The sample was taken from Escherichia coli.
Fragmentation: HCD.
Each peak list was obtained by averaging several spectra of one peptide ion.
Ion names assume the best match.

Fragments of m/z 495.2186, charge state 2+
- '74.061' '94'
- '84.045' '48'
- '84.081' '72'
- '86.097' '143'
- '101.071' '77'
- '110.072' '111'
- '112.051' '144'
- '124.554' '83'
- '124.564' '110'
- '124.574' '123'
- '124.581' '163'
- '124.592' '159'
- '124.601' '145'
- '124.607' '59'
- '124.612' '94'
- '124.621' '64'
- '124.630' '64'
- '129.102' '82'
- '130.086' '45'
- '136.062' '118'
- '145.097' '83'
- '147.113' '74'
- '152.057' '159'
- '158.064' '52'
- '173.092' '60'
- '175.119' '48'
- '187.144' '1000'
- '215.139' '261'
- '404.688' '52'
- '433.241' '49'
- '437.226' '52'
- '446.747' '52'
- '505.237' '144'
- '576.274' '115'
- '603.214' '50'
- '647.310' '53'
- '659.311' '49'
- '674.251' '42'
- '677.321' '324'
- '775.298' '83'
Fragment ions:
74.061 a1
86.097 imm(L/I)
145.097 internal-TA-CO
173.092 internal-TA
175.119 y1
187.144 a2
215.139 b2
505.237 y5-H3PO4
576.274 y6-H3PO4
603.214 y5
674.251 y6
677.321 y7-H3PO4
775.298 y7
Call: TLTAS(+79.97)SSSR
Probability: 35%
Close rivals: TLTASS(+79.97)SSR (prob. 25%); TLTASSS(+79.97)SR (prob. 20%); TLTASSSS(+79.97)R (prob. 15%)
The doubt is over which residue is modified.